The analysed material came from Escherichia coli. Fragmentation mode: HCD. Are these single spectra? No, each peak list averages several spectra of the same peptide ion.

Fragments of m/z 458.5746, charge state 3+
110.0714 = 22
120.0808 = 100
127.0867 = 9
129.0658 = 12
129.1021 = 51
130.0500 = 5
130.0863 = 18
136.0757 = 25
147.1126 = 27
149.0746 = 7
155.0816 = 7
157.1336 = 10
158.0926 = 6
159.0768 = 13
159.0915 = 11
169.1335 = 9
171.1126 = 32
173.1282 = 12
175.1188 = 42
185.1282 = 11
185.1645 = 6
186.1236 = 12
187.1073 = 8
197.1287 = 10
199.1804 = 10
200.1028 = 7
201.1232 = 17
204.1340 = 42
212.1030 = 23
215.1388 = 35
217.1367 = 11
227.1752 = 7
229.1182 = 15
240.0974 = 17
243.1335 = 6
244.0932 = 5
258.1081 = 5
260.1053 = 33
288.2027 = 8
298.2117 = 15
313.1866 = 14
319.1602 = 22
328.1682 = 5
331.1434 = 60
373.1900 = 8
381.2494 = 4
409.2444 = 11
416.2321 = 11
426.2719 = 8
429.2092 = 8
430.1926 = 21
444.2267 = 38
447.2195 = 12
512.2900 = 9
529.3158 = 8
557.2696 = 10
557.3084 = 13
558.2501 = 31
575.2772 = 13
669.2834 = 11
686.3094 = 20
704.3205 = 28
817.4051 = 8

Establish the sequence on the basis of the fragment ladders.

Precursor record: m/z 458.5746 | charge 3+ | neutral mass 1372.702 Da.

Starting from water plus a proton (19.018), the y series reads from the C-terminus:
y1 147.1126: +128.0948 = K
y2 204.1340: +57.0214 = G
y3 319.1602: +115.0262 = D
y4 447.2195: +128.0593 = Q
y5 575.2772: +128.0577 = Q
y6 704.3205: +129.0433 = E
y7 817.4051: +113.0846 = L/I
The last y ion falls 556.30 short of MH+, which corresponds to residues left unassigned

The b-ion series, read from the N-terminus, with a start of 1.007 (one proton):
b2 260.1053: +259.0980 = a mass that would fit C + R, or M + Q
b3 331.1434: +71.0381 = A
b4 444.2267: +113.0833 = L/I
b5 557.3084: +113.0817 = L/I

From these steps alone: [gap 259.0980]ALLLEQQDGK. Any L could be I.

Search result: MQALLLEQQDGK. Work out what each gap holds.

MQ accounts for the 259.0980 gap (calc. 259.099).
Calculated mass 1372.702 Da; observed 1372.702 Da.

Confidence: 0.99
Peak annotations: 129.1021 = y1-18; 130.0863 = y1-17; 147.1126 = y1; 186.1236 = y2-18; 187.1073 = y2-17; 204.1340 = y2; 260.1053 = b2; 298.2117 = internal ALL; 313.1866 = internal QAL; 319.1602 = y3; 331.1434 = b3; 416.2321 = a4; 426.2719 = internal QALL; 429.2092 = y4-18; 430.1926 = y4-17; 444.2267 = b4; 447.2195 = y4; 529.3158 = a5; 557.2696 = y5-18; 557.3084 = b5; 558.2501 = y5-17; 575.2772 = y5; 686.3094 = y6-18; 704.3205 = y6; 817.4051 = y7